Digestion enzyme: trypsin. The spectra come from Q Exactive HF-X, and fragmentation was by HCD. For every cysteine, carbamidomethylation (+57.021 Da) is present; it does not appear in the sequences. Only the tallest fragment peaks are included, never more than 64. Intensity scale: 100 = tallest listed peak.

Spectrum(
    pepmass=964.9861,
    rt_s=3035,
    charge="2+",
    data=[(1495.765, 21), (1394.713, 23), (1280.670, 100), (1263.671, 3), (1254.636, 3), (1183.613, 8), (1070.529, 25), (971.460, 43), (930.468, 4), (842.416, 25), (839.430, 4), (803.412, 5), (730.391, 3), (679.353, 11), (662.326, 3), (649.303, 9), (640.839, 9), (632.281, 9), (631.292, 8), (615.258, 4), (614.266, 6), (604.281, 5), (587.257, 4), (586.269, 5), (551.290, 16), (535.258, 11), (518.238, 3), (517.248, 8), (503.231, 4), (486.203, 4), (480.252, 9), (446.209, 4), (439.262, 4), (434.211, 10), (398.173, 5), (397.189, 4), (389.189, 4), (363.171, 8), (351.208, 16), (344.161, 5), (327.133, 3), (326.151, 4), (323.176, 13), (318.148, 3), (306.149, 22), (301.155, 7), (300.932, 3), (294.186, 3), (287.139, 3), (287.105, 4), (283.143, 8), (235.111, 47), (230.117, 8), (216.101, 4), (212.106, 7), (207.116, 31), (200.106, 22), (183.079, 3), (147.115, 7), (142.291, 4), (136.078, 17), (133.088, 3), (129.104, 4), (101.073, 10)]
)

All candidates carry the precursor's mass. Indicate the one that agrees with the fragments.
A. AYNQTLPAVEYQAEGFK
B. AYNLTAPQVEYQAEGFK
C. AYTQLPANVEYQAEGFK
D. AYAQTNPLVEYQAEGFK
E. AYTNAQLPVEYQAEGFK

Answer D: AYAQTNPLVEYQAEGFK. b and y ions with a match: 10 for A, 10 for B, 10 for C, 19 for D and 13 for E.

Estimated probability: 99%
Peak annotations: y1 = 147.12, y2 = 294.19, y3 = 351.21, y4 = 480.25, y5 = 551.29, y6 = 679.35, y7 = 842.42, y8 = 971.46, y9 = 1070.53, y10 = 1183.61, y11 = 1280.67, y11++ = 640.84, y12 = 1394.71, y13 = 1495.77, b2 = 235.11, b3 = 306.15, b4 = 434.21, b5 = 535.26, b6 = 649.30, y1-H2O = 129.10, y6-NH3 = 662.33, y14-H2O++ = 803.41, b5-H2O = 517.25, b6-H2O = 631.29, b6-NH3 = 632.28, a2 = 207.12, int(AQ) = 200.11, int(NP) = 212.11, int(TN) = 216.10, int(QT) = 230.12, int(AQT-H2O) = 283.14, int(AQT) = 301.16, int(QTN-H2O) = 326.15, int(QTN) = 344.16, int(YAQ) = 363.17, int(PLVE) = 439.26, int(PLVEYQ) = 730.39, Imm-Q = 101.07, Imm-Y = 136.08